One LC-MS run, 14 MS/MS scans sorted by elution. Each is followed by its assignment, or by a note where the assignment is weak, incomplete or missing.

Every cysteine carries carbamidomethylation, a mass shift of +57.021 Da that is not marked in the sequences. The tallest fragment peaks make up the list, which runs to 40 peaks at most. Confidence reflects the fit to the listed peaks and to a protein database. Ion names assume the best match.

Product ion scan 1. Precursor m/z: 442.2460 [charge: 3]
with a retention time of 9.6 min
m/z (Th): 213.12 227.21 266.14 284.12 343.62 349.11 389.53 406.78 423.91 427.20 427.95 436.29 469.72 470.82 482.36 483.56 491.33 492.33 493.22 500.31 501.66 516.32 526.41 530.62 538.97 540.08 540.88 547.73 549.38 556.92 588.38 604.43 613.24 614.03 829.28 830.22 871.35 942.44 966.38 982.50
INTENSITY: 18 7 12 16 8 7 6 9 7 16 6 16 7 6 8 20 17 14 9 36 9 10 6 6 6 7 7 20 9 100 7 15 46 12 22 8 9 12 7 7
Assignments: b(2) 213.12, y(2)-H2O 266.14, y(2) 284.12, y(6)++ 343.62, y(8)-H2O++ 427.20, y(9)-H2O++ 491.33, y(4) or y(9)++ 500.31, y(10)-H2O++ 547.73, y(10)++ 556.92, y(11)-H2O++ 604.43, y(11)++ 613.24, y(8) 871.35, y(9)-NH3 982.50
Candidates:
  VLLQGKGD[+14.0157]SEHK - 0.35
  VLLQGK[+14.0157]GDSEHK - 0.30
  VLLQGKGDSE[+14.0157]HK - 0.20

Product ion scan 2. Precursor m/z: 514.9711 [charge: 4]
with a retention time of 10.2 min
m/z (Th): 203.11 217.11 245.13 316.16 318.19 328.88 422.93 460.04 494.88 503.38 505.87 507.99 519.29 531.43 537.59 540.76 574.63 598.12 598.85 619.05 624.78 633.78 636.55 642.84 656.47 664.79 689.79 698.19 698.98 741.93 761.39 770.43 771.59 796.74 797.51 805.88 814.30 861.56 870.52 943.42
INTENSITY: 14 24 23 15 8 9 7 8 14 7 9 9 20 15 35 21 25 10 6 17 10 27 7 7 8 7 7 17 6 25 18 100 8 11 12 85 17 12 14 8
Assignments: b(2) 203.11, b(3) 318.19, y(5)++ 328.88, y(4) 519.29, y(15)+++ 537.59, y(9)++ 540.76, y(10)++ 598.12, y(17)+++ 619.05, y(11)-H2O++ 624.78, y(11)++ 633.78, y(18)+++ 642.84, y(5) 656.47, y(12)++ 698.19, y(13)++ 741.93, y(14)++ 770.43, y(15)++ 805.88, y(7) 814.30, y(16)-H2O++ 861.56, y(16)++ 870.52, y(8) 943.42
Candidates:
  MADEAGSEADHEGTHSTK[+27.9949]R - 0.75
  MADEAGSEADHEGTHS[+27.9949]TKR - 0.10
  MADEAGSEADHEGTHST[+27.9949]KR - 0.05

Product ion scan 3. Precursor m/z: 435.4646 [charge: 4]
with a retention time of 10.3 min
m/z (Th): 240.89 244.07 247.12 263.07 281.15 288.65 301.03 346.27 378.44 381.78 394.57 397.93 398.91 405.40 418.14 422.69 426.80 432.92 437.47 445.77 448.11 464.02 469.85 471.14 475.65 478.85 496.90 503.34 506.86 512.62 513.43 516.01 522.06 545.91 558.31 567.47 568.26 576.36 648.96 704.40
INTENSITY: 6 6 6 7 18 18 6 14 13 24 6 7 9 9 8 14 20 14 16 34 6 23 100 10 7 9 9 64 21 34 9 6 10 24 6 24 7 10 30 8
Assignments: y(5)++ 288.65, y(6)++ or y(3)-NH3 346.27, y(7)++ 381.78, y(8)++ 445.77, y(12)+++ 475.65, y(9)++ 503.34, y(10)++ 567.47, y(5) 576.36, y(11)++ 648.96
Candidates:
  NAEQYKDQADK[+14.0157]ASTR - 0.70

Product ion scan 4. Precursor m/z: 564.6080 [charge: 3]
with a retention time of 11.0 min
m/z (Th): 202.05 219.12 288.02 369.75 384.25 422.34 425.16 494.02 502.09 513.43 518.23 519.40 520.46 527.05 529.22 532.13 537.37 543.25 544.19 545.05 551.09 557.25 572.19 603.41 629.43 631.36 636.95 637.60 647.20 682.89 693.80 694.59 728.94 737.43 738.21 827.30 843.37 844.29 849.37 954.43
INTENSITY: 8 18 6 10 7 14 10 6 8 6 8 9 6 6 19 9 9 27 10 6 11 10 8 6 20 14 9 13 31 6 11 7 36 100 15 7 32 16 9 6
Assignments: b(2) 219.12, b(3)-H2O 288.02, y(7)++ 422.34, b(7)++ 425.16, y(4) 518.23, y(9)++ 557.25, y(10)++ 637.60, y(5) 647.20, y(11)++ 693.80, y(12)++ 737.43, y(7) 843.37, y(7) 13C 844.29, b(7) 849.37, y(8)-NH3 954.43
Candidates:
  AM[+15.9949]SLCK[+14.0157]QPVENQEK - 0.90
Precursor mass error: +0.2 ppm

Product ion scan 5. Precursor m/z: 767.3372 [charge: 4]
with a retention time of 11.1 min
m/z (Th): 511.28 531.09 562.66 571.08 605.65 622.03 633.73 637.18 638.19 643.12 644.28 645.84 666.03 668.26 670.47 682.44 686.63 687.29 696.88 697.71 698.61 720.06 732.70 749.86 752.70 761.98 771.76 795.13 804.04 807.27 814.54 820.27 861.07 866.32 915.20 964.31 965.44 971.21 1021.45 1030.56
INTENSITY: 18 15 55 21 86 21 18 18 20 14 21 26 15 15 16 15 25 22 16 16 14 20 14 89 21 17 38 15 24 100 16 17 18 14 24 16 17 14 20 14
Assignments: none
Candidates: no reliable match

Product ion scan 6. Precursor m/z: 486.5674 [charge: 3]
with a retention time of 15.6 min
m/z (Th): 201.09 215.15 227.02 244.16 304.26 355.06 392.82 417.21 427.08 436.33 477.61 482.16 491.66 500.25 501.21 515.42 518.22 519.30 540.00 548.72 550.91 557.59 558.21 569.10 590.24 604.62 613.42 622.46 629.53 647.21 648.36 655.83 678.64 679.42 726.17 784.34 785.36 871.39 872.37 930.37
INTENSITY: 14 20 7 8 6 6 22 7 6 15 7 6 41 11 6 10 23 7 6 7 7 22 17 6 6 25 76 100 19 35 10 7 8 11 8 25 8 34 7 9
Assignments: b(2) 215.15, y(2) 304.26, y(6)++ 392.82, y(3) 417.21, y(7)++ 436.33, y(8)-H2O++ or y(8)-NH3++ 491.66, y(8)++ or y(4)-H2O 500.25, y(4) 518.22, y(4) 13C 519.30, y(9)-H2O++ 548.72, y(9)++ 557.59, y(10)-H2O++ 613.42, y(10)++ 622.46, y(5) 647.21, y(5) 13C 648.36, y(11)++ 678.64, y(6) 784.34, y(6) 13C 785.36, y(7) 871.39, y(7) 13C 872.37
Candidates:
  TLEN[+0.9840]QSHETLER - 0.90
  TLENQ[+0.9840]SHETLER - 0.05
Precursor mass error: +0.7 ppm

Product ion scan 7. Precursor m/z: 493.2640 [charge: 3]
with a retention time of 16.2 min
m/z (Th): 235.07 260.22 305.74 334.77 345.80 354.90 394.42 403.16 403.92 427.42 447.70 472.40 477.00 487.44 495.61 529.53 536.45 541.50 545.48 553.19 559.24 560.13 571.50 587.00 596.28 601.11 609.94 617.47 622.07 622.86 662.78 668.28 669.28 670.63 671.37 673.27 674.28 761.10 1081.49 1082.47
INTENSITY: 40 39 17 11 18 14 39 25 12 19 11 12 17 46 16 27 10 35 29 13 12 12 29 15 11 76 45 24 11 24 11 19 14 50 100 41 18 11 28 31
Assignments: b(2) 235.07, y(2) 260.22, b(6)++ 345.80, b(7)-H2O++ or y(7)++ 394.42, b(7)++ or b(4)-H2O 403.16, y(12)+++ 447.70, prec-H2O+++ 487.44, b(9)++ 495.61, y(9)++ 529.53, b(10)-H2O++ 536.45, b(10)++ 545.48, b(11)++ 609.94, y(12)++ 670.63, y(6) 673.27, y(6) 13C 674.28
Candidates:
  HPGELRN[+0.9840]GQVEIK - 0.90
  HPGELRNGQ[+0.9840]VEIK - 0.05
Precursor mass error: +1.1 ppm

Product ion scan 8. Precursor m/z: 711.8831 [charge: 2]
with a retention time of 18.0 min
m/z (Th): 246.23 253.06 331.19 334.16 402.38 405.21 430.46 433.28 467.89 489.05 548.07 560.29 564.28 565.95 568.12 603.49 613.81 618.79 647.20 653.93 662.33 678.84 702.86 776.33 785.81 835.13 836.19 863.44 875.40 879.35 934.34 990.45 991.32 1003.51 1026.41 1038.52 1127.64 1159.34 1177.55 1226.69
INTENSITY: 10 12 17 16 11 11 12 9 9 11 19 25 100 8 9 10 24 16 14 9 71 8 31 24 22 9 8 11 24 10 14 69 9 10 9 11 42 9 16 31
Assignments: y(2) 246.23, y(3) 402.38, a(4) 405.21, b(4) 433.28, b(9)++ 467.89, y(4) 489.05, b(5) 548.07, y(5) 560.29, y(10)++ 564.28, y(11)++ 613.81, b(6) 647.20, y(12)++ 662.33, prec-H2O++ 702.86, y(7) 776.33, b(8) 863.44, y(8) 875.40, b(9) 934.34, y(9) 990.45, y(9) 13C 991.32, b(10)-H2O 1003.51, y(10) 1127.64, b(11) 1177.55, y(11) 1226.69
Candidates:
  VPVHDVTDASK[+27.9949]VK - 0.85
Precursor mass error: +0.1 ppm

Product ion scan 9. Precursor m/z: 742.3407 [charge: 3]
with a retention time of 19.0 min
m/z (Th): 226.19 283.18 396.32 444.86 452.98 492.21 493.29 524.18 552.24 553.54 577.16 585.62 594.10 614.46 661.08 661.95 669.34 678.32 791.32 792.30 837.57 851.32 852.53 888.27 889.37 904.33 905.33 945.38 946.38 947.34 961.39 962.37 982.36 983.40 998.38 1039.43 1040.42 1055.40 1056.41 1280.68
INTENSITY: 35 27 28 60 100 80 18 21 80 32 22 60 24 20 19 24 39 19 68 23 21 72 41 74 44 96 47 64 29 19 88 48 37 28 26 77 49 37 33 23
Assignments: a(3) 283.18, y(7)++ 396.32, y(8)++ 444.86, y(4) 492.21, y(4) 13C 493.29, a(6) 524.18, b(6) 552.24, y(11)++ 585.62, y(12)++ 614.46, b(14)++ 669.34, y(6) 678.32, y(7) 791.32, y(7) 13C 792.30, y(16)++ 837.57, b(9) 851.32, y(8) 888.27, y(8) 13C 889.37, y(9) 945.38, y(9) 13C 946.38, b(10) 998.38, b(11) 1055.40, b(13) 1280.68
Candidates:
  RGPP[+15.9949]GAP[+15.9949]GEM[+15.9949]GPQGPP[+15.9949]GEP[+15.9949]GFR - 0.25
  RGPP[+15.9949]GAP[+15.9949]GEMGP[+15.9949]QGPP[+15.9949]GEP[+15.9949]GFR - 0.10

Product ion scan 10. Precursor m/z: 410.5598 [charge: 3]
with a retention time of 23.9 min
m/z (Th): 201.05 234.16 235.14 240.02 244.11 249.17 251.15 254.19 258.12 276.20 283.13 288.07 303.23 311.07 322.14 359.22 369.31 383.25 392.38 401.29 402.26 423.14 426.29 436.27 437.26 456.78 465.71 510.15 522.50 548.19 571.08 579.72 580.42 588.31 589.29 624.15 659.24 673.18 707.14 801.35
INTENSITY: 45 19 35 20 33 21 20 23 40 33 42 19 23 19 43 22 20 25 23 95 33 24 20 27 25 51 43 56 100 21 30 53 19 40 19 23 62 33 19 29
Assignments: y(2) 303.23, y(7)+++ 311.07, b(6)++ 322.14, y(6)++ 401.29, y(7)++ 465.71, y(8)++ 522.50, y(9)++ 579.72, y(4) 588.31, y(4) 13C 589.29, y(5) 659.24, y(6) 801.35
Candidates:
  ADLEK[+14.0157]AWVQR - 0.90
Precursor mass error: +0.9 ppm

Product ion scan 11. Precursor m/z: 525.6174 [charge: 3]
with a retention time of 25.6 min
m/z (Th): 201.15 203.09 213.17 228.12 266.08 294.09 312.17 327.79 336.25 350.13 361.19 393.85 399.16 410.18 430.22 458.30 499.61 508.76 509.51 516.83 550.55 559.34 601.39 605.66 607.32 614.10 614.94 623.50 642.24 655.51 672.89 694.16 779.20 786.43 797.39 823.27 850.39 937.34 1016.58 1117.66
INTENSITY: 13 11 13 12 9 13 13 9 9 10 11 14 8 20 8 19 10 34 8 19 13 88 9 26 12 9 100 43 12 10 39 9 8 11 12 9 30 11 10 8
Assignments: a(2) 203.09, b(2)-H2O 213.17, b(3)-H2O 312.17, y(5)++ 336.25, y(6)++ 393.85, b(4) or y(7)++ 458.30, y(8)++ 508.76, b(9)++ 516.83, y(9)-H2O++ 550.55, b(5) or y(9)++ 559.34, y(10)++ 623.50, y(11)++ 672.89, y(6) 786.43, y(8) 1016.58, y(9) 1117.66
Candidates:
  ETVQTTEDQILK[+14.0157]R - 0.85
Precursor mass error: -0.5 ppm

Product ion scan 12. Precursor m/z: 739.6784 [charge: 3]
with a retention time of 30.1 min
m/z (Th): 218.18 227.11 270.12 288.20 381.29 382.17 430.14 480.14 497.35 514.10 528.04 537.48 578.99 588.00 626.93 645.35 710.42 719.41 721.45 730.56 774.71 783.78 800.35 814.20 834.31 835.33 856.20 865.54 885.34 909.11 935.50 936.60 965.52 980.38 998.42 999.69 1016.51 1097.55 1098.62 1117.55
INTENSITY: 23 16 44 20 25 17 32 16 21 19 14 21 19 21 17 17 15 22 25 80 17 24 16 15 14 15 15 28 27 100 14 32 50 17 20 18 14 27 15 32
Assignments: b(3)-H2O 270.12, b(3) 288.20, y(4) 430.14, y(12)+++ 480.14, y(12)++ 719.41, y(13)++ 783.78, y(7) 800.35, y(14)++ 865.54, b(15)-H2O++ 885.34, y(15)++ 909.11, y(16)++ 965.52, y(10) 1117.55
Candidates:
  STVISYECCPGYEK[+14.0157]VPGEK - 0.30
  STVISYECCPGYE[+14.0157]KVPGEK - 0.05

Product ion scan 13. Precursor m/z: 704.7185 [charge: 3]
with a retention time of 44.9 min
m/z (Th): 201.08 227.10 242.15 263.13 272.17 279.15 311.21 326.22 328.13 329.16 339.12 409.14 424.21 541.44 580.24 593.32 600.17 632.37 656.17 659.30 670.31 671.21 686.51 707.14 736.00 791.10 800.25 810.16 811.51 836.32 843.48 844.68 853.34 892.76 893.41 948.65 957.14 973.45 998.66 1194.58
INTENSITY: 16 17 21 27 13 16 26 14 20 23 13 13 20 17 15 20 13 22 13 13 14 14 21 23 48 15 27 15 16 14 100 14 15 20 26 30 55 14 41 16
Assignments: b(3)-NH3 311.21, b(3) 328.13, b(4)-H2O 409.14, y(11)++ 593.32, y(6) 659.30, y(14)++ 736.00, y(15)-H2O++ 791.10, y(15)++ 800.25, y(16)++ 843.48, y(17)++ 893.41, y(18)++ 957.14, y(9) 973.45
Candidates:
  AQQVSQGLDVLTAK[+14.0157]VENAAR - 0.40

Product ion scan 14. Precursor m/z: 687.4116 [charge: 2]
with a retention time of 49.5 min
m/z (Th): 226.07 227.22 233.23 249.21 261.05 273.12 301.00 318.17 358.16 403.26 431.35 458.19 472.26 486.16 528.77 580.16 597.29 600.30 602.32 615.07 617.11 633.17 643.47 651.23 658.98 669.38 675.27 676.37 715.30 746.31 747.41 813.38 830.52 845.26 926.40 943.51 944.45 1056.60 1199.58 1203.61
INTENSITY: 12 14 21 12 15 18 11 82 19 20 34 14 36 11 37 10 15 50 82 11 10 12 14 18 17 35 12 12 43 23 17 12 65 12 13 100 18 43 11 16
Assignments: none
Candidates: no confident match

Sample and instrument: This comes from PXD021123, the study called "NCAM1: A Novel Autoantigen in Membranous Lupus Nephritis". Sample organism: Homo sapiens. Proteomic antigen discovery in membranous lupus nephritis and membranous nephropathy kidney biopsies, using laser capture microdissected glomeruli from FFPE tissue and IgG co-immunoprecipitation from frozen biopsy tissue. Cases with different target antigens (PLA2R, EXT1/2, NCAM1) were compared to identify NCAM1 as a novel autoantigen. The enzyme used for digestion was trypsin. Data were collected with HCD fragmentation on Orbitrap Fusion Lumos. Expect fragment mass errors of up to 0.5 m/z.